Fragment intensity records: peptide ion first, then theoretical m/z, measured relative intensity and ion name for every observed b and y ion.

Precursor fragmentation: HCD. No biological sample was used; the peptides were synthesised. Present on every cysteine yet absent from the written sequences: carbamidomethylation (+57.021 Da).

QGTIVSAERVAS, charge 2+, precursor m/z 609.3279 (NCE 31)
m/z=106.050, height=3.0, id=y1; m/z=177.087, height=3.0, id=y2; m/z=186.087, height=14.0, id=b2; m/z=287.135, height=18.0, id=b3; m/z=400.219, height=7.0, id=b4; m/z=409.722, height=1.0, id=y8 2+; m/z=432.257, height=5.0, id=y4; m/z=499.287, height=3.0, id=b5
m/z=521.288, height=2.0, id=b10 2+; m/z=556.807, height=4.0, id=b11 2+; m/z=561.299, height=9.0, id=y5; m/z=632.336, height=18.0, id=y6; m/z=719.368, height=100.0, id=y7; m/z=818.437, height=66.0, id=y8; m/z=931.521, height=18.0, id=y9; m/z=1032.568, height=11.0, id=y10
m/z=1089.590, height=6.0, id=y11

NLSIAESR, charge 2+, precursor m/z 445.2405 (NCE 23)
m/z=228.134, height=35.0, id=b2; m/z=262.151, height=4.0, id=y2; m/z=288.161, height=1.0, id=y5 2+; m/z=315.166, height=5.0, id=b3; m/z=388.219, height=3.0, id=y7 2+; m/z=391.194, height=4.0, id=y3; m/z=462.231, height=23.0, id=y4; m/z=575.315, height=21.0, id=y5
m/z=662.347, height=100.0, id=y6; m/z=775.431, height=1.0, id=y7

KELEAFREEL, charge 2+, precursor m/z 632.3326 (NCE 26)
m/z=132.102, height=2.0, id=y1; m/z=258.145, height=12.0, id=b2; m/z=371.229, height=13.0, id=b3; m/z=437.743, height=2.0, id=b7 2+; m/z=500.271, height=10.0, id=b4; m/z=502.264, height=6.0, id=b8 2+; m/z=503.764, height=1.0, id=y8 2+; m/z=546.288, height=9.0, id=y4
m/z=566.785, height=39.0, id=b9 2+; m/z=571.309, height=7.0, id=b5; m/z=693.357, height=20.0, id=y5; m/z=718.377, height=4.0, id=b6; m/z=764.394, height=43.0, id=y6; m/z=874.478, height=3.0, id=b7; m/z=893.436, height=49.0, id=y7; m/z=1003.521, height=2.0, id=b8
m/z=1006.520, height=100.0, id=y8; m/z=1132.563, height=3.0, id=b9; m/z=1135.563, height=83.0, id=y9